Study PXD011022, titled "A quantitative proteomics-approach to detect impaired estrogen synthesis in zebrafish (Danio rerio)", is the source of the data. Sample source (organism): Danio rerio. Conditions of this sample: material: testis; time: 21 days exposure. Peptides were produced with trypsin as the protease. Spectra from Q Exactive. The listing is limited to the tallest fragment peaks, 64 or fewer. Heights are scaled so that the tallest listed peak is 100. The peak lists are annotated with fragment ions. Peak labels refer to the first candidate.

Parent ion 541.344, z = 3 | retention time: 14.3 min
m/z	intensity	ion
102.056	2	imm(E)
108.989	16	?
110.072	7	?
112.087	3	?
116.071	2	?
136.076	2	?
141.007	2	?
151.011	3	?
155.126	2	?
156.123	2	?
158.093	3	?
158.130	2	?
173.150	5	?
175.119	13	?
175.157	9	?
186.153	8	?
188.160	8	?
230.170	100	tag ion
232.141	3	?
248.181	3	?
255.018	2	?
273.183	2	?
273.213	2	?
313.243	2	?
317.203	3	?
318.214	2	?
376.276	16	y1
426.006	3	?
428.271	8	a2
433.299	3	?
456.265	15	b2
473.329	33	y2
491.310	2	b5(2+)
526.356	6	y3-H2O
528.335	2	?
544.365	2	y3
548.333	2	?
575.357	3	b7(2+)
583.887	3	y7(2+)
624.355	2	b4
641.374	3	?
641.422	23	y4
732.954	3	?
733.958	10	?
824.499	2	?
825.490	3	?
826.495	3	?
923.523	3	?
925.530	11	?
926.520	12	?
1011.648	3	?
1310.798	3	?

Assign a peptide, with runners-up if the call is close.
#1 (tmt)-PEPAK(tmt)PAPK(tmt), very high, 99%

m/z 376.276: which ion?
What appears at m/z 376.276 is y1, namely the last residue (K), charge 1+.

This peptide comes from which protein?
Histone H2B (si:dkey-108k21.11, A0AB13A860), residues 2 to 10; the same sequence is also encoded elsewhere (other genes: 2).

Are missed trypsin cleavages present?
There are none.

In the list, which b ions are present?
b2, b4, b5 and b7.